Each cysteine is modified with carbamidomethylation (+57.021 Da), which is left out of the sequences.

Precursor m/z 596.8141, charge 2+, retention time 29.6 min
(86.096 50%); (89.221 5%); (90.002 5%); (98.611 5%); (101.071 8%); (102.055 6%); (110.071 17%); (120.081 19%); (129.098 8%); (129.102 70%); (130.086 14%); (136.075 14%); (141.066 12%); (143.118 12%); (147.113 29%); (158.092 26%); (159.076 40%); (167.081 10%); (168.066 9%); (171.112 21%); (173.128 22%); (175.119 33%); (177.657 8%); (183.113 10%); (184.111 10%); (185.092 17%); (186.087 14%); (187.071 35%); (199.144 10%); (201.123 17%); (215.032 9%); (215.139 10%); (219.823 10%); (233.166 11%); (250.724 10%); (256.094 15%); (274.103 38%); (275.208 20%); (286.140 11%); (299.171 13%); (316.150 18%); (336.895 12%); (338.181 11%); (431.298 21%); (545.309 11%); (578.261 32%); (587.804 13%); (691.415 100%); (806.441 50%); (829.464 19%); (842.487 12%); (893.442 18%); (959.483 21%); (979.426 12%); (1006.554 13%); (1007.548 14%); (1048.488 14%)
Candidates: {"DASIDP(ox)FGVKK": "likely"}
Fragment matches:
| m/z | ion |
|---|---|
| 691.415 | y6+ |
| 129.102 | y1-H2O+ |
| 86.096 | imm(L/I) |
| 806.441 | y7+ |
| 159.076 | a2+ |
| 274.103 | b3+ |
| 187.071 | b2+ |
| 147.113 | y1+ |
| 173.128 | internal-SI-CO |
| 431.298 | y4+ |
| 275.208 | y2+ |
| 120.081 | imm(F) |
| 316.150 | internal-SID |
| 201.123 | internal-SI |
| 256.094 | b3-H2O+ |
| 1007.548 | y9+ isotope |
| 130.086 | y1-NH3+ |
| 587.804 | prec-H2O++ |
| 1006.554 | y9+ |
| 545.309 | internal-P(ox)FGVK |
| 183.113 | internal-SI-H2O |

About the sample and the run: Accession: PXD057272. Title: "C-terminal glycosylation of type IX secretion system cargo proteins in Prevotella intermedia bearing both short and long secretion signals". Sampled organism(s): Prevotella intermedia ATCC 25611 = DSM 20706. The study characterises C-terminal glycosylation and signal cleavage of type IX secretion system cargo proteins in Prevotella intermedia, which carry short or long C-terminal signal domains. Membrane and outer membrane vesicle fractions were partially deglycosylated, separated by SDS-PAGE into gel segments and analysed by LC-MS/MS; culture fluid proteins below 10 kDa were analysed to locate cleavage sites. Sample details: strain: ATCC 25611; medium: brain-heart infusion and tryptic soy broth with hemin, vitamin K and cysteine; time: 24 h growth. Digest: trypsin. The measurements were made on Orbitrap Fusion Lumos.